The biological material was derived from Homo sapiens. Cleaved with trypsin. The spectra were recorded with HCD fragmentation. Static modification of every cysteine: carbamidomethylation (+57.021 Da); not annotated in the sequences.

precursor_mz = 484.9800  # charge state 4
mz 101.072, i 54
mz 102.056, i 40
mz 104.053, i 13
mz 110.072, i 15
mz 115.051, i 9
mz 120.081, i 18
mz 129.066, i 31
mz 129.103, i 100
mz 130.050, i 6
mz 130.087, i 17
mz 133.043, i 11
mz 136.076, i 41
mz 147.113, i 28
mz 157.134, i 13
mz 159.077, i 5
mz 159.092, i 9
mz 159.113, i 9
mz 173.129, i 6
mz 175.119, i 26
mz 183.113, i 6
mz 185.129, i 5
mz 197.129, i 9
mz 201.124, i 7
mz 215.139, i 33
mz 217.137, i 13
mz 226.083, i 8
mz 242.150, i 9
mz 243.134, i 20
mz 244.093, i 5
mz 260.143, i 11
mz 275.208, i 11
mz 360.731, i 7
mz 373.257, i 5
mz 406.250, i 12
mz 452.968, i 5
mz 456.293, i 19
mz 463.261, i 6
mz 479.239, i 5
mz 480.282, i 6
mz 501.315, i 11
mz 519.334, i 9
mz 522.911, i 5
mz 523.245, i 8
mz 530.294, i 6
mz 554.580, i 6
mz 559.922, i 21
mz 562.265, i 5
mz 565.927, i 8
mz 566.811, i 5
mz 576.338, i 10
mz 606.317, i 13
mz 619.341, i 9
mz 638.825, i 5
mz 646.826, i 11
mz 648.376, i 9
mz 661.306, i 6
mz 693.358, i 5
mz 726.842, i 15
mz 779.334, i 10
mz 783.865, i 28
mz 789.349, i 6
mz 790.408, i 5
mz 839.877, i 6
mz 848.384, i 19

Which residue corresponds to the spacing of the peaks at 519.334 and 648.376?
Gap 129.042: glutamate (E), residue mass 129.043.

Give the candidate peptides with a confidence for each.
GAIENCCRAEQEIMKK
Probability correct: 99%

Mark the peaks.
y1-H2O 129.103 | a2 101.072 | E immonium 102.056 | b2 129.066 | y12(2+) 783.865 | y1 147.113 | y13(2+) 848.384 | y1-NH3 130.087 | y11(2+) 726.842 | M immonium 104.053 | y3 406.250 | C(cam) immonium 133.043 | y2 275.208 | y10(2+) 646.826 | y4 519.334 | y5 648.376 | b3 242.150 | y13(3+) 565.927 | y12(3+) iso1 523.245 | y13-NH3(2+) 839.877 | y14(4+) 452.968 | y12(3+) 522.911 | y9(2+) 566.811